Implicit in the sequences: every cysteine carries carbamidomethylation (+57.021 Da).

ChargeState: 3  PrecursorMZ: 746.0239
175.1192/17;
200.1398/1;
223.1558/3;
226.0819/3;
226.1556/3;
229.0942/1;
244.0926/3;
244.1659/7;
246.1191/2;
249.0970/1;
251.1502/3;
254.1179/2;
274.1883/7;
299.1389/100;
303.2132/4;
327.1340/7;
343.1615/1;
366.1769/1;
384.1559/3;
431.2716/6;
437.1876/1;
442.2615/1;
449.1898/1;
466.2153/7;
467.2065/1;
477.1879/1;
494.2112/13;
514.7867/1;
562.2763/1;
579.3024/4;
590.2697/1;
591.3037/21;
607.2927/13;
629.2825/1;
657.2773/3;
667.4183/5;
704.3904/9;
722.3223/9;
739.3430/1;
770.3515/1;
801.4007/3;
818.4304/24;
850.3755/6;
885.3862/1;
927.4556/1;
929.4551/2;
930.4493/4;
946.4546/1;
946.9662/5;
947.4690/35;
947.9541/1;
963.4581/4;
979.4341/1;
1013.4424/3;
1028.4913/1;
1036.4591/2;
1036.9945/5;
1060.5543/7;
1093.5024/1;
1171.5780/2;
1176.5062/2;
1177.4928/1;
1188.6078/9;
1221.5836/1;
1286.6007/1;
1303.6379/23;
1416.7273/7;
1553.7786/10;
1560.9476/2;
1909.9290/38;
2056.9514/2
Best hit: YYGGNQHIDQIENLCQKR, 99%
Residues whose order the peaks leave open: G4-Q6
What each peak is:
175.1192,y1
303.2132,y2
431.2716,y3
591.3037,y4
704.3904,y5
818.4304,y6
947.4690,y7
1060.5543,y8
1188.6078,y9
1303.6379,y10
1416.7273,y11
1553.7786,y12
1909.9290,y16
1036.9945,y17^2
327.1340,b2
384.1559,b3
467.2065,b8^2
1176.5062,b10
801.4007,y6-NH3
929.4551,y7-H2O
930.4493,y7-NH3
1171.5780,y9-NH3
1286.6007,y10-NH3
946.4546,y16-H2O^2
946.9662,y16-NH3^2
1028.4913,y17-NH3^2
299.1389,a2
223.1558,int(HI-CO)
229.0942,int(GGN)
244.0926,int(DQ)
251.1502,int(HI)
366.1769,int(HID)
437.1876,int(GNQH)

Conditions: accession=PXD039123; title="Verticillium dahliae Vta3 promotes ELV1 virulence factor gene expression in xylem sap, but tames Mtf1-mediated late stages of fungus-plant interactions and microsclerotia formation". Organism of origin: Verticillium dahliae JR2. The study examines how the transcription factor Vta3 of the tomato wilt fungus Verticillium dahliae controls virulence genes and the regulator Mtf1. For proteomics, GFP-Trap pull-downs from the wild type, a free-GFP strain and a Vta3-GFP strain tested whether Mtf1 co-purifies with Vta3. Sample conditions: strain: JR2; material: mycelium; medium: potato dextrose medium; time: 5 days growth; extract: GFP-Trap pull-down eluate. The proteins were cleaved with trypsin. Which instrument? Q Exactive HF. Multiply charged fragments may be listed at their singly charged m/z, since the data were charge-deconvoluted.